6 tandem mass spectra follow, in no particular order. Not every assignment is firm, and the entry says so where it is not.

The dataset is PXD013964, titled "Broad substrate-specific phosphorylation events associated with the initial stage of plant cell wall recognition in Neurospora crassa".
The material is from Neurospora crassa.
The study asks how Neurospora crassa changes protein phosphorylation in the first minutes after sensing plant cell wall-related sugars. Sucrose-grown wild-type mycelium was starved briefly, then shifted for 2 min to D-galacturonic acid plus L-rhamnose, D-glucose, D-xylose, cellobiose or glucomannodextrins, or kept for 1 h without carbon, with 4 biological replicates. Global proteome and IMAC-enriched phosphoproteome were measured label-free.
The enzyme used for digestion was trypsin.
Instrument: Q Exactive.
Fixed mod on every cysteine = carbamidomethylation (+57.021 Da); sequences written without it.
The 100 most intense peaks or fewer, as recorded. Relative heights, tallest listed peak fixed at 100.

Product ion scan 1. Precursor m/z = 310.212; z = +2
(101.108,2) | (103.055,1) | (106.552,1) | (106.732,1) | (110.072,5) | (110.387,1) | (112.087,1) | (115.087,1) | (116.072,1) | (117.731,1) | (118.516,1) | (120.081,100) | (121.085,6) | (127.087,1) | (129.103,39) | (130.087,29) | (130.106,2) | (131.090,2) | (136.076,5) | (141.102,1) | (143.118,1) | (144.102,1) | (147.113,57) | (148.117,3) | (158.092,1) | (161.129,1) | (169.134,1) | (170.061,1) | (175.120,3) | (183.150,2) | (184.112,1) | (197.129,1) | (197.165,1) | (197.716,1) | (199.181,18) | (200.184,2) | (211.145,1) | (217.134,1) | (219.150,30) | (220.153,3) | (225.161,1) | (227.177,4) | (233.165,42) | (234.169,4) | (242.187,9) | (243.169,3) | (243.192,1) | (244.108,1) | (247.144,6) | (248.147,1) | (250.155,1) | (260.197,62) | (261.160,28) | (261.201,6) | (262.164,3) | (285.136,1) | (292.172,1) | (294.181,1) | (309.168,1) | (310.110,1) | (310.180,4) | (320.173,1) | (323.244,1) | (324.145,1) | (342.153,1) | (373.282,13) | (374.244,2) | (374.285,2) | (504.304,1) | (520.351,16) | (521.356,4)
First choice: no reliable match

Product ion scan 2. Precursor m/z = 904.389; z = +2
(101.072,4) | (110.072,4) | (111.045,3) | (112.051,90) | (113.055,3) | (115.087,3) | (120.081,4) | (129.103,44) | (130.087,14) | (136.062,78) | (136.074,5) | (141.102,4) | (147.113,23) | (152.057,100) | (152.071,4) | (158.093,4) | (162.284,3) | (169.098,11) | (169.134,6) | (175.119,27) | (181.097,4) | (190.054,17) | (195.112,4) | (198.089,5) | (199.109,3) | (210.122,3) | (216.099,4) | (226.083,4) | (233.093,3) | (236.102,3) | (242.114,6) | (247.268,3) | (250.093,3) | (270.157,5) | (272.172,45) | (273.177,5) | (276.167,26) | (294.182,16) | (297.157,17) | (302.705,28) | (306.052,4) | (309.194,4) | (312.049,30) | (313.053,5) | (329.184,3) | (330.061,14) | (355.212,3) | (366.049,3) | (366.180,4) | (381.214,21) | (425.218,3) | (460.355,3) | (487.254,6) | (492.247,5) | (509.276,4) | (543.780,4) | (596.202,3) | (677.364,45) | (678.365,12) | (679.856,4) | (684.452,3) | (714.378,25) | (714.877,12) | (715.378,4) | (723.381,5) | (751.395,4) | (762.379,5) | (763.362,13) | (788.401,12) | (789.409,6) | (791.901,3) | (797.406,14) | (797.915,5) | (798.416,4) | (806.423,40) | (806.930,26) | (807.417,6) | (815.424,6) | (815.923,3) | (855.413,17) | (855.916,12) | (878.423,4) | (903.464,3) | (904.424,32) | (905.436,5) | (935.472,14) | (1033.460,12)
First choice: unknown

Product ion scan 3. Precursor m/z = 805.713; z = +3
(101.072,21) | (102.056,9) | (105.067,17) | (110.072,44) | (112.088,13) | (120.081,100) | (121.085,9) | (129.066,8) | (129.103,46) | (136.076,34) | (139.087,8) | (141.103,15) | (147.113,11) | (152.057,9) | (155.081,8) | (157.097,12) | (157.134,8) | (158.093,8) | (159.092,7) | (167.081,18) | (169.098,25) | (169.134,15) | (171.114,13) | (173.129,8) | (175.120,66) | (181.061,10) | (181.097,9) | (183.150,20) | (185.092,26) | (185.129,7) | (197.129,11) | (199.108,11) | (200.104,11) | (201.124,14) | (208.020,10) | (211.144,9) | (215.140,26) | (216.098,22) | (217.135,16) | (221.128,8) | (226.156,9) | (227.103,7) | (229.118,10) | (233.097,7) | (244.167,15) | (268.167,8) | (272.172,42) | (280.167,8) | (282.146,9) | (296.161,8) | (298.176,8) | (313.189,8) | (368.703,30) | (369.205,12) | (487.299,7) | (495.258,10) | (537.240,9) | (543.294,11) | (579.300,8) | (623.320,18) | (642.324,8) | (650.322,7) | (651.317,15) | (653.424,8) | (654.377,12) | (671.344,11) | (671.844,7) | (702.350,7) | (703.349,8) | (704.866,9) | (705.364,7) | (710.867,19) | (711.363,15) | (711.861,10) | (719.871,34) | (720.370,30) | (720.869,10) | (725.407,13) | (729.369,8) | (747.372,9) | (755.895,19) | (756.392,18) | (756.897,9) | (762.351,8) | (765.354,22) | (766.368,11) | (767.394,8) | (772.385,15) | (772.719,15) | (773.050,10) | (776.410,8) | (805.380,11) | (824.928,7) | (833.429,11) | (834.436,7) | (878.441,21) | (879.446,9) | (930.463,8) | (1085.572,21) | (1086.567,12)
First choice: no reliable match

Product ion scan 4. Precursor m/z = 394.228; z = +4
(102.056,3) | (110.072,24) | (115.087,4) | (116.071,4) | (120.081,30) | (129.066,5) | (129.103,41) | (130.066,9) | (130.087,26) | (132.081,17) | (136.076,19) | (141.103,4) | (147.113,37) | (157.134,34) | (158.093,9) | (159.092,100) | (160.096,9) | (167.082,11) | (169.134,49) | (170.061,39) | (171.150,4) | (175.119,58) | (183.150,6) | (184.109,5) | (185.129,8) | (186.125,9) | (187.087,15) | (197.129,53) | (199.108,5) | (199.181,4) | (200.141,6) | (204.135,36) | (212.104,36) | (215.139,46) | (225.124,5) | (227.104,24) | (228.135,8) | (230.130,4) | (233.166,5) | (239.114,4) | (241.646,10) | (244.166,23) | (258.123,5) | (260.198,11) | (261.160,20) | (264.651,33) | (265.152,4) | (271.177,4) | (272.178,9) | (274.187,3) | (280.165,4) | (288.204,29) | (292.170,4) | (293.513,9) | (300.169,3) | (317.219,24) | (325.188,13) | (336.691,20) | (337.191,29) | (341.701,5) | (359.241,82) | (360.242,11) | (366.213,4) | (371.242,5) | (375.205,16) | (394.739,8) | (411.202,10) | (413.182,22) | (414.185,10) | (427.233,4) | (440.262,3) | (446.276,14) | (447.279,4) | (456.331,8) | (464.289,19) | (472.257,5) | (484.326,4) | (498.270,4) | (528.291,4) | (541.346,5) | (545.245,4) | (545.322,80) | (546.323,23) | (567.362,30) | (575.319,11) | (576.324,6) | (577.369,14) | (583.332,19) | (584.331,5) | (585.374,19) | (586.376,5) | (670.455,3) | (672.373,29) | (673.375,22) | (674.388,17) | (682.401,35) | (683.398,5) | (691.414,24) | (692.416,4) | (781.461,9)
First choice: TIRMVIEGNRVTGK
Conf.: 0.35
Runners-up: other (confidence 0.65)
Ions assigned: immonium E (102.06) | y1-H2O (129.10) | y1-NH3 (130.09) | y1 (147.11) | b3^2 (186.13) | b2-H2O (197.13) | y2 (204.14) | b2 (215.14) | b5-H2O^2 (292.17) | y9^3 (325.19) | y7^2 (366.21) | b3 (371.24) | y10-NH3^2 (528.29) | b5-H2O (583.33) | b5-H2O+i (584.33) | y6 (674.39)

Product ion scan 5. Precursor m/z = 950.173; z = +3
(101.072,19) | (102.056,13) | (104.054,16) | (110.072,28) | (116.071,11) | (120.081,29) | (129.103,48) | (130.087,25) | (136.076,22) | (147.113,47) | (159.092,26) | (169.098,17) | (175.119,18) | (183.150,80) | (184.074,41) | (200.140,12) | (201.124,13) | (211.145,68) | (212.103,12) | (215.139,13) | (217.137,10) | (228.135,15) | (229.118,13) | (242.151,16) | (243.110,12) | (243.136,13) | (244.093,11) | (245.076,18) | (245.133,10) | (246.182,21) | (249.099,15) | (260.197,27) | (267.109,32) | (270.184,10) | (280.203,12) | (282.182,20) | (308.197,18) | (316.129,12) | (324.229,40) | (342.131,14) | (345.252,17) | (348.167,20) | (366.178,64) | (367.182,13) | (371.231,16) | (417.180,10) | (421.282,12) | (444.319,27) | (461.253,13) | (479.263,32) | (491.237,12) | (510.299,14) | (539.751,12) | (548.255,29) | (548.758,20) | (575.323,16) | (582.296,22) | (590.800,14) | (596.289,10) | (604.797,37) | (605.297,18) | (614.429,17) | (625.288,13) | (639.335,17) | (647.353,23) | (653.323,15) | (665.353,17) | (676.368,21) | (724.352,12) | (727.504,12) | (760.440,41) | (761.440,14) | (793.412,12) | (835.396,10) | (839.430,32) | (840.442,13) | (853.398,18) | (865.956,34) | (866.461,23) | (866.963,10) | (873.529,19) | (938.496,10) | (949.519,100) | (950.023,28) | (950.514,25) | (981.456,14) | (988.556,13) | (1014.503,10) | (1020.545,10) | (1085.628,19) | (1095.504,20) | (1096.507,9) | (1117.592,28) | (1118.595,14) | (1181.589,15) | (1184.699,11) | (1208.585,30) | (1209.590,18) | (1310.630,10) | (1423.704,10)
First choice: no peptide assigned

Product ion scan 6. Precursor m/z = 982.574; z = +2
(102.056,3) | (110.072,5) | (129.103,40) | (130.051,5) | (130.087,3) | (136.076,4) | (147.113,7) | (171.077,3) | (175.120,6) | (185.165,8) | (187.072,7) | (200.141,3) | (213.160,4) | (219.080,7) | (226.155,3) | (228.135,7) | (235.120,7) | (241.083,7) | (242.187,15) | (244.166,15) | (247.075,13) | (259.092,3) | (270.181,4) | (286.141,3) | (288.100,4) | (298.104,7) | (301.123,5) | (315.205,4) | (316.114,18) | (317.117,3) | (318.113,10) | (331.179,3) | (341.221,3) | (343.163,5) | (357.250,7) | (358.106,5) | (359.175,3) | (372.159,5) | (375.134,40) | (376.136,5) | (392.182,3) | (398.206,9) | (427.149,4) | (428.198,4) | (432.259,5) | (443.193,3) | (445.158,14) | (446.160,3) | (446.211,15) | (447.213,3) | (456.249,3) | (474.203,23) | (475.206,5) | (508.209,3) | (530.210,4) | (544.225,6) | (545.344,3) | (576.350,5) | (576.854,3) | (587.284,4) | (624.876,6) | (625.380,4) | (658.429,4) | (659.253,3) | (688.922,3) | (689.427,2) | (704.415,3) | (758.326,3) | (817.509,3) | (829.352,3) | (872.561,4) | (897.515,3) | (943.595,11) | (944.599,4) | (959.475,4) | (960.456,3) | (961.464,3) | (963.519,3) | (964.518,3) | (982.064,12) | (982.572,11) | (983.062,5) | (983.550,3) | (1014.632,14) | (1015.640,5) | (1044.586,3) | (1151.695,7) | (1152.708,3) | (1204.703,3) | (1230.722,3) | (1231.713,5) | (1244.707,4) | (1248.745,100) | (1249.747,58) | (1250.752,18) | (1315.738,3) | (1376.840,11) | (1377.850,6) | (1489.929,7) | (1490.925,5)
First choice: unidentified